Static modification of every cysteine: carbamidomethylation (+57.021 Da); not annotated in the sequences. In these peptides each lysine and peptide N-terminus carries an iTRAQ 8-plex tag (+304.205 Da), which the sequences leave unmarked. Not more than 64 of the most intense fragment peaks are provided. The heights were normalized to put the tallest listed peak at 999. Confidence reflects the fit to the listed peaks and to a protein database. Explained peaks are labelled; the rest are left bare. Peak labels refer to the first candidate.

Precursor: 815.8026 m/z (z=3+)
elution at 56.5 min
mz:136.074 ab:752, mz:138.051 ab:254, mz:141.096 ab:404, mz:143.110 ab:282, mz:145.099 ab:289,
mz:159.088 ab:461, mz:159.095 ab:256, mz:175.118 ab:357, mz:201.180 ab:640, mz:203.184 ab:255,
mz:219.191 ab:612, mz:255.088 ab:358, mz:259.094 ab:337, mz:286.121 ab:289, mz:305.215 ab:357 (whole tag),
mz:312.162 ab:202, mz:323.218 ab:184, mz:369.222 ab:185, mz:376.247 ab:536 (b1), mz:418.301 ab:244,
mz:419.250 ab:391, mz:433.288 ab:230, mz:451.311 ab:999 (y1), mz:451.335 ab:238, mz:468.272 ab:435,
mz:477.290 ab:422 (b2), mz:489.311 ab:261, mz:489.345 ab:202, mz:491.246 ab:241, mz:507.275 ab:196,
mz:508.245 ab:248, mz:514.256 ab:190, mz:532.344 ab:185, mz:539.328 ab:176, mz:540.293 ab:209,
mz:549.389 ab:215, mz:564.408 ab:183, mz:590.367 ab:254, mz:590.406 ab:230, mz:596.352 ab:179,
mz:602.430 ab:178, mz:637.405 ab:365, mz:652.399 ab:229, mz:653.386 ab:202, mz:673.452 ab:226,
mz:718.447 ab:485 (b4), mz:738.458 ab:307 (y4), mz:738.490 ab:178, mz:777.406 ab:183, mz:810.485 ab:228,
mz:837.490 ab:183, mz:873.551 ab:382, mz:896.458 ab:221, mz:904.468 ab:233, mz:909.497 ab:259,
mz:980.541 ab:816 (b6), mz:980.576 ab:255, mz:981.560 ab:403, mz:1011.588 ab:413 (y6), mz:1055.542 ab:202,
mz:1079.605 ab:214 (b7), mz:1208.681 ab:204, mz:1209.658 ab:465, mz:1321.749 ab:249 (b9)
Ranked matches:
1. ATLQFDVELLSWTSVK - firm, 99%
Modified residues: only the fixed ones
Formula: C99[13C]14H181N25[15N]2O32
Calculated mass: 2444.3776 Da
Precursor error: +3.4 ppm
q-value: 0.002
Observed mass: 2444.386 Da
Residues the ladder does not order: L3-Q4, F5-D6, E8-L9, S11-W12, T13-V15

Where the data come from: The sample was obtained from Arachis hypogaea. Sample conditions: run type: fraction series; material: shell; extract: high-pH reversed-phase peptide fraction; itraq channels: mixed treatment conditions. Proteins were proteolysed with trypsin. The spectra were recorded on TripleTOF 5600.